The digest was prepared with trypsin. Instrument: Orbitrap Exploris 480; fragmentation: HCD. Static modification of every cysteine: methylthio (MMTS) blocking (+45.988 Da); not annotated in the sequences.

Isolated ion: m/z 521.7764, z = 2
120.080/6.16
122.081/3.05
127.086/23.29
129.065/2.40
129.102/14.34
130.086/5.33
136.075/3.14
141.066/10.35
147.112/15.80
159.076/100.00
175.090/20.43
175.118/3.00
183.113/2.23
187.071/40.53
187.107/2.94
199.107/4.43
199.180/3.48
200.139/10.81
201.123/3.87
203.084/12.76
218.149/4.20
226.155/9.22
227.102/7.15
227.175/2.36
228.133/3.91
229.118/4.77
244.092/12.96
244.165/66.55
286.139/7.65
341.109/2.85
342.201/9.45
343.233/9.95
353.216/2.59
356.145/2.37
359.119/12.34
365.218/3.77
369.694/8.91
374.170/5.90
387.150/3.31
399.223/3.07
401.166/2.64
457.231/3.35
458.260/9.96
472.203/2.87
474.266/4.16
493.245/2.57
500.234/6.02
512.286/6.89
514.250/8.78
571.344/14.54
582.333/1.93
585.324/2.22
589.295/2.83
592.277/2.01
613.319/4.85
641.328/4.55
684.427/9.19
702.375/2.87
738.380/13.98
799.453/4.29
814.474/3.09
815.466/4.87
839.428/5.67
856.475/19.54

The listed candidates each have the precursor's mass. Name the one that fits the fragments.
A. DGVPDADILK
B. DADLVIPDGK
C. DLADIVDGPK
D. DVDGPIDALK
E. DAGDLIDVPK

Candidate E: DAGDLIDVPK.

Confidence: 90%
Ions assigned: int. AG (129.07), y1-H2O (129.10), y1-NH3 (130.09), y1 (147.11), a2 (159.08), b2 (187.07), int. LI-CO (199.18), int. DL-CO (201.12), y2-H2O (226.16), int. LI (227.18), int. DL (229.12), b3 (244.09), y2 (244.17), int. GDL (286.14), b4-H2O (341.11), int. DLI (342.20), y3 (343.23), b4 (359.12), int. GDLI (399.22), int. DLID (457.23), y4 (458.26), b5 (472.20), y5 (571.34), y6 (684.43), y7 (799.45), y8 (856.48)